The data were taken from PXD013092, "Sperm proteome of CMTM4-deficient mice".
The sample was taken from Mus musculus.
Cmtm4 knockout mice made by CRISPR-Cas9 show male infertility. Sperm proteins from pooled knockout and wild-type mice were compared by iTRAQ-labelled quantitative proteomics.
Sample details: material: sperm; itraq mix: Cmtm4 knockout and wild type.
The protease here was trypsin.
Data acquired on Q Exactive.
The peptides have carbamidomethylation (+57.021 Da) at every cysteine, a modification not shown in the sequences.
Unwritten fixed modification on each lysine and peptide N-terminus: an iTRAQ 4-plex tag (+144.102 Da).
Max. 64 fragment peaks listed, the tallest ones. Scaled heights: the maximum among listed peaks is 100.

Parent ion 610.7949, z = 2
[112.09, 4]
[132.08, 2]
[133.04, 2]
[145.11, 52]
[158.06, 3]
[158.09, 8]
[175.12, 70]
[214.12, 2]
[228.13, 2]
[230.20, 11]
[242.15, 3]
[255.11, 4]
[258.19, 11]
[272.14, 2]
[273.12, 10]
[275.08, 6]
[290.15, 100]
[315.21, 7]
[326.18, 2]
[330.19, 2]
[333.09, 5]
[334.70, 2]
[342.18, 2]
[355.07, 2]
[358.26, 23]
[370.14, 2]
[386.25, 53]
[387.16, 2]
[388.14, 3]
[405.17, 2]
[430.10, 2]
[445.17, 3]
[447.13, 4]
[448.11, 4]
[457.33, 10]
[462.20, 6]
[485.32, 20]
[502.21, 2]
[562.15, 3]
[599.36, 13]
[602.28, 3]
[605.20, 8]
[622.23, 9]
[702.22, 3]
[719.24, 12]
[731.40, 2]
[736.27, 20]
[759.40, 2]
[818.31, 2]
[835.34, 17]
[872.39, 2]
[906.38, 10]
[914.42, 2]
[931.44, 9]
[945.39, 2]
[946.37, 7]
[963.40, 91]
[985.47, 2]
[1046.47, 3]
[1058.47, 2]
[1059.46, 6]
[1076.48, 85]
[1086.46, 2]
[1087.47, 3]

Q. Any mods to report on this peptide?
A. No.

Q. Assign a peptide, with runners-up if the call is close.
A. IGAVNCGDDR (prob. 99%)

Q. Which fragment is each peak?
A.
y1 175.12
y2 290.15
y3 405.17
y4 462.20
y5 622.23
y6 736.27
y7 835.34
y8 906.38
y9 963.40
b1 258.19
b2 315.21
b3 386.25
b4 485.32
b5 599.36
b6 759.40
b8 931.44
b9 1046.47
y1-NH3 158.09
y2-H2O 272.14
y2-NH3 273.12
y3-H2O 387.16
y3-NH3 388.14
y4-NH3 445.17
y5-NH3 605.20
y6-NH3 719.24
y7-NH3 818.31
y9-H2O 945.39
y9-NH3 946.37
b8-NH3 914.42
a1 230.20
a3 358.26
a4 457.33
a6 731.40
p-NH3++ 602.28
int. VN 214.12
int. GAV 228.13
int. NC 275.08
int. CGD 333.09
int. GAVN 342.18
int. NCGD 447.13
int. CGDD 448.11
Imm-R-NH3 112.09
Imm-C(cam) 133.04
whole tag 145.11

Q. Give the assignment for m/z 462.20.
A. The peak at m/z 462.20 is assigned to y4, which represents the last 4 residues (GDDR), charge 1+.

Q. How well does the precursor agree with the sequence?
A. The theoretical value, m/z 610.7941, yields a relative error of +1.2 ppm.

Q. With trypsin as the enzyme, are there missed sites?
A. There are none.

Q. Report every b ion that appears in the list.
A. b1, b2, b3, b4, b5, b6, b8 and b9.